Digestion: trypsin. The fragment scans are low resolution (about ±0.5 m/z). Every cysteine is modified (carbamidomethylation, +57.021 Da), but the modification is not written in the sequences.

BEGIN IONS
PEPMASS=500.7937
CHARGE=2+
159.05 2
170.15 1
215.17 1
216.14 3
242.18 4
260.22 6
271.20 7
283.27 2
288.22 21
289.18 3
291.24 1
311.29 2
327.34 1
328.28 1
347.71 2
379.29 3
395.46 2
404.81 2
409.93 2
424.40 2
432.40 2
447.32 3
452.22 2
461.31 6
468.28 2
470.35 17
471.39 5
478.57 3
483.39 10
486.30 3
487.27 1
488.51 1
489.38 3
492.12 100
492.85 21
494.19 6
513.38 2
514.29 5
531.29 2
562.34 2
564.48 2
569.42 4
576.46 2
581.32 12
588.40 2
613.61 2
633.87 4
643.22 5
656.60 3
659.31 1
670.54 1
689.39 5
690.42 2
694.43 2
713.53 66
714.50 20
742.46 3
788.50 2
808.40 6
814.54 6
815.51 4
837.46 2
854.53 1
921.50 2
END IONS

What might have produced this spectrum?
- WTGSVPIIK (secure)

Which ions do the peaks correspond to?
ion	m/z
y2-H2O+	242.18
b2+	288.22
y4+	470.35
y4+ isotope	471.39
prec-H2O++	492.12
y5+	569.42
y6+	656.60
y7+	713.53
y7+ isotope	714.50
y8+	814.54

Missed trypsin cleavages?
Zero missed sites.

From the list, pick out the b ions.
b2.